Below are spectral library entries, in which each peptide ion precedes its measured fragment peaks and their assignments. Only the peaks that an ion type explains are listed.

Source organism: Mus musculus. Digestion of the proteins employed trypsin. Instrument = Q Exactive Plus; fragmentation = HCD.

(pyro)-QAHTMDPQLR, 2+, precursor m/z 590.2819
84.045 ... 1354 <a1>
86.097 ... 3994 <imm L/I>
101.071 ... 1233 <imm Q>
110.071 ... 4622 <imm H>
155.081 ... 663 <a2>
175.119 ... 2051 <y1>
226.118 ... 1127 <int PQ>
292.140 ... 1400 <a3>
320.135 ... 2947 <b3>
393.188 ... 544 <a4>
403.171 ... 994 <b4-H2O>
421.183 ... 2018 <b4>
490.241 ... 992 <y8-H2O++>
513.314 ... 10000 <y4>
581.276 ... 1791 <p-H2O++>
628.340 ... 927 <y5>
667.245 ... 1879 <b6>
759.380 ... 1395 <y6>
860.427 ... 2394 <y7>
Estimated confidence: 99%

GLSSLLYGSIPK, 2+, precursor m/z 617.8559
86.097 ... 10000 <imm L/I>
129.102 ... 1632 <y1-H2O>
136.076 ... 1206 <imm Y>
143.118 ... 5044 <a2>
147.113 ... 1227 <y1>
171.113 ... 2488 <b2>
201.123 ... 724 <int LS>
226.155 ... 917 <y2-H2O>
240.134 ... 872 <b3-H2O>
244.165 ... 6274 <y2>
258.145 ... 1356 <b3>
327.166 ... 1067 <b4-H2O>
440.250 ... 668 <b5-H2O>
501.300 ... 1295 <y5>
664.365 ... 2827 <y6>
777.449 ... 2612 <y7>
1064.593 ... 1024 <y10>
Estimated confidence: 99%

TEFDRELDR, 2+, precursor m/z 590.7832
84.045 ... 2184 <imm E-H2O>
86.097 ... 6265 <imm L/I>
102.055 ... 2021 <imm E>
112.087 ... 1075 <imm R-NH3>
120.081 ... 2681 <imm F>
158.091 ... 1018 <y1-NH3>
175.119 ... 10000 <y1>
203.102 ... 2363 <a2>
231.096 ... 2056 <b2>
344.690 ... 3653 <y5++>
403.226 ... 1004 <y3>
475.738 ... 2231 <y7++>
582.270 ... 1044 <p-NH3++>
786.365 ... 1144 <y6-NH3>
933.441 ... 2066 <y7-NH3>
1006.448 ... 2507 <b8>
Estimated confidence: 98%

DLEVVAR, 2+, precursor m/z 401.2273
72.081 ... 1681 <imm V>
84.045 ... 281 <imm E-H2O>
86.097 ... 3601 <imm L/I>
88.040 ... 339 <a1>
102.055 ... 484 <imm E>
158.092 ... 261 <y1-NH3>
175.119 ... 1831 <y1>
201.123 ... 10000 <a2>
211.107 ... 237 <b2-H2O>
229.116 ... 1752 <b2>
246.156 ... 859 <y2>
328.197 ... 295 <y3-NH3>
345.224 ... 1855 <y3>
358.159 ... 461 <b3>
444.292 ... 2922 <y4>
555.324 ... 663 <y5-H2O>
573.334 ... 4578 <y5>
Estimated confidence: 99%